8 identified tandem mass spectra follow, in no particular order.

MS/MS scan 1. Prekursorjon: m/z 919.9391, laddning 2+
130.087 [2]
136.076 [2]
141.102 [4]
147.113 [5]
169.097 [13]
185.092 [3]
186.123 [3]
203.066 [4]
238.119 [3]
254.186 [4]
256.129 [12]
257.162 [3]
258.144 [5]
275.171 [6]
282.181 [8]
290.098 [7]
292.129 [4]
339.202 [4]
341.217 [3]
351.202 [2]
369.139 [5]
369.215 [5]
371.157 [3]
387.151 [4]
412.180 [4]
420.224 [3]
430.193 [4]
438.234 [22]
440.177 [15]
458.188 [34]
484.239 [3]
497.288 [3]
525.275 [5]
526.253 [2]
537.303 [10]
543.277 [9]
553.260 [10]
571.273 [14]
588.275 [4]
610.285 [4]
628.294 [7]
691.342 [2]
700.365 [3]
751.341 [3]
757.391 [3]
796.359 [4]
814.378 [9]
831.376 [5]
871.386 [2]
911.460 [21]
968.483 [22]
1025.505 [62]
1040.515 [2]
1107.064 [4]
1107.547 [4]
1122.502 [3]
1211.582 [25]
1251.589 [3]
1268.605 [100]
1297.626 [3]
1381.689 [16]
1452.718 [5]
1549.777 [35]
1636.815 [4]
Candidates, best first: {"SDSPAIGWGGPGGYVYQK": "firm"}
Ion assignments: 130.087 [y1-NH3], 136.076 [Imm-Y], 141.102 [internal-PA-CO], 147.113 [y1], 169.097 [internal-PA], 185.092 [internal-SP], 203.066 [b2], 238.119 [internal-SPA-H2O], 256.129 [internal-SPA], 257.162 [y2-H2O], 258.144 [y2-NH3], 275.171 [y2], 282.181 [internal-PAI], 290.098 [b3], 292.129 [internal-YQ], 339.202 [internal-PAIG], 369.139 [b4-H2O], 369.215 [internal-SPAI], 371.157 [internal-DSPA], 387.151 [b4], 420.224 [y3-H2O], 430.193 [a5], 438.234 [y3], 440.177 [b5-H2O], 458.188 [b5], 537.303 [y4], 543.277 [a6], 553.260 [b6-H2O], 571.273 [b6], 610.285 [b7-H2O], 628.294 [b7], 691.342 [y13(2+)], 700.365 [y5], 757.391 [y6], 796.359 [b8-H2O], 814.378 [b8], 871.386 [b9], 911.460 [y8], 968.483 [y9], 1025.505 [y10], 1211.582 [y11], 1251.589 [y12-NH3], 1268.605 [y12], 1381.689 [y13], 1452.718 [y14], 1549.777 [y15], 1636.815 [y16]

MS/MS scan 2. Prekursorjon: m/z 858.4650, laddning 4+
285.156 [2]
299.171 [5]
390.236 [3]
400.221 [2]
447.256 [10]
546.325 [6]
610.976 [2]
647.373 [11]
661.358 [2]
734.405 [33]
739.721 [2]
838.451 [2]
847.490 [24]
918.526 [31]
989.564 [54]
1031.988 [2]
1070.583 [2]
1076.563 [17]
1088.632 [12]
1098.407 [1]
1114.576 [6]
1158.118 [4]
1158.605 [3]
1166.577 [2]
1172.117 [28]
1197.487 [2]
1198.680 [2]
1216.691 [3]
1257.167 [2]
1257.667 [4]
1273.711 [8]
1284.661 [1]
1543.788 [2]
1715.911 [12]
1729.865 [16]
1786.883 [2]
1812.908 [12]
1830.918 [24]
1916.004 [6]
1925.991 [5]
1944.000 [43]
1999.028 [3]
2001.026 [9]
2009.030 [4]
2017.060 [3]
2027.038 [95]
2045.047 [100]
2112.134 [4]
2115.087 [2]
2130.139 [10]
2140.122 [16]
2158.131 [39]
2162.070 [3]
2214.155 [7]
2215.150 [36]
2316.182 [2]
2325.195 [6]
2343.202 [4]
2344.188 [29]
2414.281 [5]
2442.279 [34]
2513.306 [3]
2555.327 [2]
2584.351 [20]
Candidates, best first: {"MVEEYRRPVVNLGGETLTIGQVAAISTVGGSVK": "firm"}
Ion assignments: 285.156 [internal-NLG], 299.171 [internal-IGQ], 390.236 [y4], 400.221 [internal-TIGQ], 447.256 [y5], 546.325 [y6], 610.976 [b16(3+)], 647.373 [y7], 734.405 [y8], 838.451 [b23(3+)], 847.490 [y9], 918.526 [y10], 989.564 [y11], 1088.632 [y12], 1172.117 [b21(2+)], 1198.680 [y13-H2O], 1216.691 [y13], 1257.167 [b23(2+)], 1257.667 [b23(2+) 13C], 1273.711 [y14], 1729.865 [b15], 1812.908 [b16-H2O], 1830.918 [b16], 1916.004 [a17], 1925.991 [b17-H2O], 1944.000 [b17], 2017.060 [a18], 2027.038 [b18-H2O], 2045.047 [b18], 2130.139 [a19], 2140.122 [b19-H2O], 2158.131 [b19], 2215.150 [b20], 2325.195 [b21-H2O], 2343.202 [b21], 2414.281 [a22], 2442.279 [b22], 2513.306 [b23], 2584.351 [b24]

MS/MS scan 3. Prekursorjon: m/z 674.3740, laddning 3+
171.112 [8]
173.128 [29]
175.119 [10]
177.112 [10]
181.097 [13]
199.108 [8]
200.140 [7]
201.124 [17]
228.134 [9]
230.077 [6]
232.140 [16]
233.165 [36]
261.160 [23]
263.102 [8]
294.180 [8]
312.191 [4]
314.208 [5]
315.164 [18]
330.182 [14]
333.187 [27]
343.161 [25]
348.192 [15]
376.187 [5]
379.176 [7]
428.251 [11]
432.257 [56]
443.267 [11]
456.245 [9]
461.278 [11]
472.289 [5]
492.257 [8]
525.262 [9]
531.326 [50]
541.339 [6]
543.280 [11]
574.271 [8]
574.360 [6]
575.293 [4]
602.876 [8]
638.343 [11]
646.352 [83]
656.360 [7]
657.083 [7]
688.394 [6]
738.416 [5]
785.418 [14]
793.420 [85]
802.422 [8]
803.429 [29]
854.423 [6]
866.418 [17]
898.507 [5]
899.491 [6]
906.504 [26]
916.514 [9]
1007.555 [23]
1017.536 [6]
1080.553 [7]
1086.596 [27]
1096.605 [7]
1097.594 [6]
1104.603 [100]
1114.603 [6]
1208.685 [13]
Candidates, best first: {"LFSLINDLPTLFDVVTGR with an M+1 precursor": "good"}
Ion assignments: 171.112 [internal-PT-CO], 173.128 [internal-SL-CO], 175.119 [y1], 181.097 [internal-PT-H2O], 199.108 [internal-PT], 200.140 [internal-IN-CO], 201.124 [internal-SL], 228.134 [internal-IN], 230.077 [internal-ND], 232.140 [y2], 233.165 [a2], 261.160 [b2], 263.102 [internal-FD], 294.180 [internal-LPT-H2O], 312.191 [internal-LPT], 314.208 [internal-SLI], 315.164 [y6-NH3(2+)], 330.182 [b3-H2O], 333.187 [y3], 343.161 [internal-IND], 348.192 [b3], 376.187 [internal-LFD], 428.251 [internal-SLIN], 432.257 [y4], 443.267 [b4-H2O], 456.245 [internal-LIND], 461.278 [b4], 531.326 [y5], 574.360 [b5], 646.352 [y6], 785.418 [b7-H2O], 793.420 [y7], 803.429 [b7], 898.507 [b8-H2O], 899.491 [b8-NH3], 906.504 [y8], 916.514 [b8], 1007.555 [y9], 1086.596 [y10-H2O], 1096.605 [b10-H2O], 1097.594 [b10-NH3], 1104.603 [y10]

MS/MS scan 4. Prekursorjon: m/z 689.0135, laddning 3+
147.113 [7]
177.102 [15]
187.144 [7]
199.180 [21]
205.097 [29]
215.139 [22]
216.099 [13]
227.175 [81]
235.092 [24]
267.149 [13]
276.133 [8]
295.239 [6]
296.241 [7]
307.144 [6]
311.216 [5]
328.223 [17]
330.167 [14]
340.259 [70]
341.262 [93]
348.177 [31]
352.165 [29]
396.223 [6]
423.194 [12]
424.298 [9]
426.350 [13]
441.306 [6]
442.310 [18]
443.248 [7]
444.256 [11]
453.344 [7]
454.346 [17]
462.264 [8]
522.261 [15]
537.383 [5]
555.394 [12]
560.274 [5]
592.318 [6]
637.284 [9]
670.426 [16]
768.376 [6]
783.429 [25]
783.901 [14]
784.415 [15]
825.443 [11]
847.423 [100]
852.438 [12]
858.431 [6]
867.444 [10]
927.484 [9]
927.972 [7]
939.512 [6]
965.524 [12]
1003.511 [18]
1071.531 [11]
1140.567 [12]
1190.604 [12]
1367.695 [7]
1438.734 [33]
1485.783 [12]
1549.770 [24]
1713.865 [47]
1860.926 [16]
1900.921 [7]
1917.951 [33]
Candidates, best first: {"FGFFQAINHGVPLDVM[Oxidation]EK": "firm"}
Ion assignments: 147.113 [y1], 177.102 [a2], 205.097 [b2], 352.165 [b3], 423.194 [y3], 522.261 [y4], 560.274 [b10(2+)], 637.284 [y5], 783.429 [y7-CH4SO], 783.901 [y14(2+)], 847.423 [y7], 939.512 [y9-CH4SO], 1003.511 [y9], 1140.567 [y10], 1367.695 [y12], 1438.734 [y13], 1549.770 [y14-NH3], 1713.865 [y15], 1860.926 [y16], 1900.921 [b17-H2O], 1917.951 [y17]

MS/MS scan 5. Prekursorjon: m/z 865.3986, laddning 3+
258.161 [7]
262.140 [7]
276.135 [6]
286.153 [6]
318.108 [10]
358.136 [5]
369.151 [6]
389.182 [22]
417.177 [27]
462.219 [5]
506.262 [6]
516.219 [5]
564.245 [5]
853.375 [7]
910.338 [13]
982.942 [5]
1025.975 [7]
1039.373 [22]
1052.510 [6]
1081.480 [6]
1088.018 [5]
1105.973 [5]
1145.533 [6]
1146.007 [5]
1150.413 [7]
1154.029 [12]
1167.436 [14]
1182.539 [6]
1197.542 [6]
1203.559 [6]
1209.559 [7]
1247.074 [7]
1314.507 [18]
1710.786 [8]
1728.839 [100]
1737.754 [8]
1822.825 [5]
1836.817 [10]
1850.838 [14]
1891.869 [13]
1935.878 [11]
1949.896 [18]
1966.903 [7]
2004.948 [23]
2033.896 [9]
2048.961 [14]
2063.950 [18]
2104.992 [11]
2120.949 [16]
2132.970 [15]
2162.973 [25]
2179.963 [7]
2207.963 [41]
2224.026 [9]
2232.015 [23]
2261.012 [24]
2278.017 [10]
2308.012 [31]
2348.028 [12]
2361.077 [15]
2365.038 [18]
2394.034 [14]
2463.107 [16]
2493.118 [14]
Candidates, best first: {"GSC[Carbamidomethyl]DAVLAC[Carbamidomethyl]HAGPVQSVEYSPFDK": "good"}
Ion assignments: 262.140 [y2], 506.262 [y4], 1052.510 [y19(2+)], 1088.018 [y20(2+)], 1145.533 [y21(2+)], 1182.539 [y10-NH3], 1891.869 [y17], 2004.948 [y18]

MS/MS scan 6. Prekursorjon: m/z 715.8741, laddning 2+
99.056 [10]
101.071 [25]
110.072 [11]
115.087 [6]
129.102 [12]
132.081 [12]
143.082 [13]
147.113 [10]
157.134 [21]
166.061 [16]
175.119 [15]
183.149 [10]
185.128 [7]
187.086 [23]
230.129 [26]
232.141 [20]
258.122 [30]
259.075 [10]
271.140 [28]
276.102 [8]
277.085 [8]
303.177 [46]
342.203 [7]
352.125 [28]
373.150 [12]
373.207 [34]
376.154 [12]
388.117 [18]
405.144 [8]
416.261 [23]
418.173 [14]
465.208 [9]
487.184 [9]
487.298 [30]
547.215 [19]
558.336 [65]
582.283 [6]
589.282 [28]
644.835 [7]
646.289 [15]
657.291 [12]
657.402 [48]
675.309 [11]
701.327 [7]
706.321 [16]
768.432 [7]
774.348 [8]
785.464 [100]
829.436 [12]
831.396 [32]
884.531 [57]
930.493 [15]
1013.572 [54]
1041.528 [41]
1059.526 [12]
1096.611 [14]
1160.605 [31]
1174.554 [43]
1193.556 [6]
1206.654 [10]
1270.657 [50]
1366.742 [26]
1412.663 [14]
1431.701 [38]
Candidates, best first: {"AAQM[Oxidation]EVQVAAIAGR": "firm"}
Ion assignments: 101.071 [Imm-Q], 115.087 [a2], 143.082 [b2], 157.134 [internal-AI-CO], 175.119 [y1], 185.128 [internal-AI], 232.141 [y2], 259.075 [internal-M[Oxidation]E-H2O], 271.140 [b3], 276.102 [internal-QM[Oxidation]], 277.085 [internal-M[Oxidation]E], 303.177 [y3], 376.154 [internal-M[Oxidation]EV], 405.144 [internal-QM[Oxidation]E], 416.261 [y4], 418.173 [b4], 487.298 [y5], 547.215 [b5], 558.336 [y6], 644.835 [y12(2+)], 646.289 [b6], 657.402 [y7], 768.432 [y8-NH3], 774.348 [b7], 785.464 [y8], 884.531 [y9], 1013.572 [y10], 1096.611 [y11-CH4SO], 1160.605 [y11], 1270.657 [y12-H2O]

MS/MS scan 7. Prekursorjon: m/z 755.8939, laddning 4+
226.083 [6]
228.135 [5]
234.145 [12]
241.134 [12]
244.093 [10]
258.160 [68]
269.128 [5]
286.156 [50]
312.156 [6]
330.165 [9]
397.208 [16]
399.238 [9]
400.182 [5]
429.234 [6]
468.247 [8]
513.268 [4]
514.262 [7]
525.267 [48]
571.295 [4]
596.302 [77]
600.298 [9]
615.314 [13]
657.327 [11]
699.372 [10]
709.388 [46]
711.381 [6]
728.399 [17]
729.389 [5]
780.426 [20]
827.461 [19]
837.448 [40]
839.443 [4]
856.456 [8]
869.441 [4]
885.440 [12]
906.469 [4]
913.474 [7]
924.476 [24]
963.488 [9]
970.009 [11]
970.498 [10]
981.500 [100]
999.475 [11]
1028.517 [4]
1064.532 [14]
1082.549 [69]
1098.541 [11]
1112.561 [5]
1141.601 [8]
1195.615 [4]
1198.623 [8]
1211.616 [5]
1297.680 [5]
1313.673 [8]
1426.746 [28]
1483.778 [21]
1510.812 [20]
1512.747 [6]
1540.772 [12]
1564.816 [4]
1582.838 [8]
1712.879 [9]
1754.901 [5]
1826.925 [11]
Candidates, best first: {"WVIDTIVGKEDGIGVENLTGSGAIAGAYSK": "firm"}
Ion assignments: 226.083 [internal-EN-H2O], 228.135 [internal-NL], 234.145 [y2], 244.093 [internal-EN], 258.160 [a2], 286.156 [b2], 312.156 [internal-IDT-H2O], 330.165 [internal-IDT], 397.208 [y3], 399.238 [b3], 400.182 [internal-GVEN], 429.234 [internal-VIDT], 468.247 [y4], 514.262 [b4], 525.267 [y5], 596.302 [y6], 615.314 [b5], 709.388 [y7], 728.399 [b6], 780.426 [y8], 827.461 [b7], 837.448 [y9], 856.456 [b16(2+)], 906.469 [y10-H2O], 913.474 [b17(2+)], 924.476 [y10], 963.488 [y11-H2O], 970.009 [b18(2+)], 981.500 [y11], 1064.532 [y12-H2O], 1082.549 [y12], 1112.561 [b22-NH3(2+)], 1313.673 [b12], 1426.746 [b13], 1483.778 [b14], 1582.838 [b15]

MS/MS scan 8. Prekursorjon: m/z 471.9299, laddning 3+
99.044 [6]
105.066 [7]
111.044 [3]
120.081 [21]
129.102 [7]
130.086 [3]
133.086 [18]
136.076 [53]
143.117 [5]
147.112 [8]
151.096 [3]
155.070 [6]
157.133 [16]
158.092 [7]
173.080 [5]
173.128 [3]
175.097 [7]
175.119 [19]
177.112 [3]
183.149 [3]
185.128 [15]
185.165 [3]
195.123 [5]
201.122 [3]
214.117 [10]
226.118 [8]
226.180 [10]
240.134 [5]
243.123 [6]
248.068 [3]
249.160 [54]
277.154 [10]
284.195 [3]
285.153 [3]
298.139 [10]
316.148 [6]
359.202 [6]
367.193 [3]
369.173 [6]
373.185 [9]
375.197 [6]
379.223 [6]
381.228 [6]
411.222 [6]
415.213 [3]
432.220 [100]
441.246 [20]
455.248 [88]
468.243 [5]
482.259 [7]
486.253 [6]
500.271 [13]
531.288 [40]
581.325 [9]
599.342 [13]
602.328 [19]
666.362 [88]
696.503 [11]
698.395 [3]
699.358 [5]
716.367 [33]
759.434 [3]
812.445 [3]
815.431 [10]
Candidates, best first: {"IAVDTVVNAVGAER": "firm"}
Ion assignments: 157.133 [a2], 158.092 [y1-NH3], 175.119 [y1], 185.128 [b2], 284.195 [b3], 285.153 [internal-VNA], 298.139 [internal-VDT-H2O], 316.148 [internal-VDT], 375.197 [y3], 432.220 [y4], 482.259 [b5-H2O], 500.271 [b5], 531.288 [y5], 581.325 [b6-H2O], 599.342 [b6], 602.328 [y6], 716.367 [y7], 812.445 [b8], 815.431 [y8]

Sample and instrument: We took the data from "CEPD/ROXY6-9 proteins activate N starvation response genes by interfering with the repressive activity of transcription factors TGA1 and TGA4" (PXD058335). The sample originates from Arabidopsis thaliana. Proximity labeling (TurboID) was used to identify proteins near the glutaredoxin-like protein ROXY9/CEPD in Arabidopsis roots, to understand how CEPDs activate nitrogen starvation response genes through TGA1/TGA4 transcription factors. Roots from UBQ10:HA2-TurboID-ROXY9 lines (cepd quadruple mutant background) and a UBQ10:HA2-TurboID control line, grown under full-nutrition or full-to-low nitrogen transfer regimes, were biotin-labeled in 4 independent experiments. Roots labeled with 150 µM biotin for 1 h; streptavidin bead enrichment of biotinylated proteins, SDS-PAGE in-gel trypsin digest, C18 StageTip cleanup; nanoLC-MS/MS on Q Exactive HF, DDA top10 HCD. The protease used was trypsin. The peptides were measured on Q Exactive HF. Multiply charged fragments may be listed at their singly charged m/z, since the data were charge-deconvoluted.